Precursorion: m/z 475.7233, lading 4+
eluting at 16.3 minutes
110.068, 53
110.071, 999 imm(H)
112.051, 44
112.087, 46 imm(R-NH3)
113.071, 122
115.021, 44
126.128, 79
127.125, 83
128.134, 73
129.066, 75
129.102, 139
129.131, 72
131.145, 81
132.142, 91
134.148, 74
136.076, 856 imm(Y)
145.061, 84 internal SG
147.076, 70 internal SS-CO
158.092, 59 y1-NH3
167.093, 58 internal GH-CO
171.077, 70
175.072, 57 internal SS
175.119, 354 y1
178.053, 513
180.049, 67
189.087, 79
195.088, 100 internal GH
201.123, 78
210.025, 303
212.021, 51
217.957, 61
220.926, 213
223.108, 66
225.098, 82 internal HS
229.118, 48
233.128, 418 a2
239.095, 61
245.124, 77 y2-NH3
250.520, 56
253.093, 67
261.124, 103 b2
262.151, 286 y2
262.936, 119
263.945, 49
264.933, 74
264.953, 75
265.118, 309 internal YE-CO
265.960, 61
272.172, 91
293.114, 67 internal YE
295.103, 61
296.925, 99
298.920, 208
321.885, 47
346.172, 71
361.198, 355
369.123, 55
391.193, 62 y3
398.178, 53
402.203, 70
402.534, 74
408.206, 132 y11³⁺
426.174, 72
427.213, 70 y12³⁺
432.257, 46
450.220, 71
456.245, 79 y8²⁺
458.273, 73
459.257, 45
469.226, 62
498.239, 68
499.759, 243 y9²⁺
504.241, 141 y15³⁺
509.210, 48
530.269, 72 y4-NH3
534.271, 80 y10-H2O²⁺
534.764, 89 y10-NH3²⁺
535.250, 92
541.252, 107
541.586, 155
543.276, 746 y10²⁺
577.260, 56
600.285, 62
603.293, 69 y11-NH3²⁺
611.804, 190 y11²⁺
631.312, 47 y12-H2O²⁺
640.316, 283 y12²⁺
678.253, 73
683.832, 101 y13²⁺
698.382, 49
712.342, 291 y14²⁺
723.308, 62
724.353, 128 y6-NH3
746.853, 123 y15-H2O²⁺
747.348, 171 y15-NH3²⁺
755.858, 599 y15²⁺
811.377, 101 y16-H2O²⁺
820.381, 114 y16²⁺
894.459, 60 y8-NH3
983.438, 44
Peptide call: PYESGSGHSSGLGHRESR
Est. probability: 0.99
Modifications: none
Formula: C77H118N28O29
Error: +1.1 ppm
Explained intensity: 59%
Bonds covered: 12 of 17
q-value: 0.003
Measured neutral mass: 1898.864 Da
Residues the ladder does not order: P1-Y2, G11-R15

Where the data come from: Species listed for the study: Acyrthosiphon pisum and Mus musculus. Sample conditions: material: tissue membrane protein fraction (pooled TMT mix of six tissues); tmt channels: kidney, heart, brain, liver, brown adipose tissue, white adipose tissue (2 replicates each), tissue mixture; extract: SDC-ACE enriched de-palmitoylated peptides; method: TMTpro labelling, high pH RP fractionation, Orbitrap Exploris 480, HCD; fraction: high pH fraction 02. Digestion of the proteins employed trypsin. The spectra were recorded with HCD fragmentation.